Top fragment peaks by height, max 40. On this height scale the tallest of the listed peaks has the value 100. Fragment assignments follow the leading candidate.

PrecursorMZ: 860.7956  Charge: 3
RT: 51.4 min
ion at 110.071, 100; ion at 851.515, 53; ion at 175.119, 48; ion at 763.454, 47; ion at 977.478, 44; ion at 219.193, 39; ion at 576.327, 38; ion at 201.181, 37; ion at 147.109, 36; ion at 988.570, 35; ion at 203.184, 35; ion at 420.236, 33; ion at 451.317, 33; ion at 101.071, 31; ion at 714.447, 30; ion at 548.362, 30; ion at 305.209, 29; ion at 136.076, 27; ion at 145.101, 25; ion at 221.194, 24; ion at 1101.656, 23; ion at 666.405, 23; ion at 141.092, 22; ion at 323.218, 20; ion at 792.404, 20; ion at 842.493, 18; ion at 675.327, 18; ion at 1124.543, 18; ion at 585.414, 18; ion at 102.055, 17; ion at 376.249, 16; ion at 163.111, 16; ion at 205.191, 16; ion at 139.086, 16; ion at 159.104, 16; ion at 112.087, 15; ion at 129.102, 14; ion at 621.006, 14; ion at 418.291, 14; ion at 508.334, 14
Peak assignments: 101.071 imm(Q); 102.055 imm(E); 110.071 imm(H); 112.087 imm(R-NH3); 175.119 y1; 420.236 b1; 576.327 b3; 585.414 y5; 714.447 y6; 792.404 b5; 851.515 y7; 977.478 b7; 988.570 y8; 1101.656 y9; 1124.543 b8
Rank 1: (+304.21)-DGVSEGQFQQVLHHELLAIR (near certain, 99%)
Calculated mass: 2579.3763 Da
Mass error: -4.4 ppm
Explained intensity: 47%
Cleavages seen: 11 of 19
Measured neutral mass: 2579.365 Da
Stretches of unproven order: G2-V3, S4-E5, G6-Q7, Q9-V11, L16-I19

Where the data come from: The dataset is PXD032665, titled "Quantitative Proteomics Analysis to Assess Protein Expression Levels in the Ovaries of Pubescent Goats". The sample was obtained from Capra hircus. The sample: strain: Anhui white goat; material: ovary; itraq mix: prepubertal and pubertal ovaries. The proteins were cleaved with trypsin. The data come from Q Exactive HF.